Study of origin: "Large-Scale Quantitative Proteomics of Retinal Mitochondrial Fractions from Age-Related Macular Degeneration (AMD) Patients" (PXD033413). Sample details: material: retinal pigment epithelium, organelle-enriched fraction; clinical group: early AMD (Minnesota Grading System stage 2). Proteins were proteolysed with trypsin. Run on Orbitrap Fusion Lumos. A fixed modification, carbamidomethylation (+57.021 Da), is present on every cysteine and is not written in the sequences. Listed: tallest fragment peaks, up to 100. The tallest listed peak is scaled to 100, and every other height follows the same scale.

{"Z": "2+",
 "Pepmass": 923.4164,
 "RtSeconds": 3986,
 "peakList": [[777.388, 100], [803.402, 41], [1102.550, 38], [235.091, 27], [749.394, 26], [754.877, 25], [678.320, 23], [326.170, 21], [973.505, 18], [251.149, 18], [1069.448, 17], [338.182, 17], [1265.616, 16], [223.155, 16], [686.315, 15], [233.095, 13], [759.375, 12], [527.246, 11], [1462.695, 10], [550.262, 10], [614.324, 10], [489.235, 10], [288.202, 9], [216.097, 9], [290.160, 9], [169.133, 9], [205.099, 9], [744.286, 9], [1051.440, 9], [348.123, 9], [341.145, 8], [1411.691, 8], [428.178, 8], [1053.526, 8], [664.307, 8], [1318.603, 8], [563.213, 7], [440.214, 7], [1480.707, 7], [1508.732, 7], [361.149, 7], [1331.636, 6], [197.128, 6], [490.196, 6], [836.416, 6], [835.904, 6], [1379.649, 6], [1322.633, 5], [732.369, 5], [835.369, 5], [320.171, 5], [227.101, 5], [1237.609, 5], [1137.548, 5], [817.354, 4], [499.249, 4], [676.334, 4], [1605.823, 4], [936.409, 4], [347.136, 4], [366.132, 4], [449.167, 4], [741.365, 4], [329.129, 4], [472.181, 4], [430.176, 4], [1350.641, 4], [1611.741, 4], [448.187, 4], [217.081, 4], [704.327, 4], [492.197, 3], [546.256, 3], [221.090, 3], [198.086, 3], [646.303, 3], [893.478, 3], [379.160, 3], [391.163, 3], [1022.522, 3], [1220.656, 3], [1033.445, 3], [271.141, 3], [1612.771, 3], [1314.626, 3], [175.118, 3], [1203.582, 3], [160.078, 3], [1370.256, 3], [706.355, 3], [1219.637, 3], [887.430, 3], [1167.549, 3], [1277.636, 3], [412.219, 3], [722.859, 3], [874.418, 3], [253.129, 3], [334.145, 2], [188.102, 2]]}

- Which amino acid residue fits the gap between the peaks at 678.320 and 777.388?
  The step is 99.068; valine (V) has residue mass 99.068 and matches it.

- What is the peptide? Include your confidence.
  {"HISPDQVPVEYGGTMTD": "confident, 99%"}

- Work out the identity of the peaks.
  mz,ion
235.091,y2
366.132,y3
744.286,y7
1069.448,y10
251.149,b2
338.182,b3
550.262,b5
678.320,b6
777.388,b7
973.505,b9
1102.550,b10
1265.616,b11
1322.633,b12
1379.649,b13
1480.707,b14
1611.741,b15
217.081,y2-H2O
348.123,y3-H2O
449.167,y4-H2O
563.213,y6-H2O
1051.440,y10-H2O
320.171,b3-H2O
759.375,b7-H2O
1462.695,b14-H2O
223.155,a2
749.394,a7
169.133,VP-CO internal
197.128,VP internal
198.086,GGT-H2O internal
205.099,TM-CO internal
216.097,GGT internal
221.090,YG internal
233.095,TM internal
326.170,PVE internal
334.145,TMT internal
341.145,PDQ internal
347.136,GGTM internal
379.160,YGGT internal
391.163,GTMT internal
428.178,SPDQ internal
440.214,PDQV internal
489.235,PVEY internal
546.256,PVEYG internal

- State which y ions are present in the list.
  y2, y3, y7 and y10.

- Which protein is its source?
  SEC14-like protein 2 (SEC14L2, O76054), residues 231 to 247.

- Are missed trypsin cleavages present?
  None were missed.

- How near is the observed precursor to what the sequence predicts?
  The m/z calculates to 923.4198, so the error is -3.7 ppm.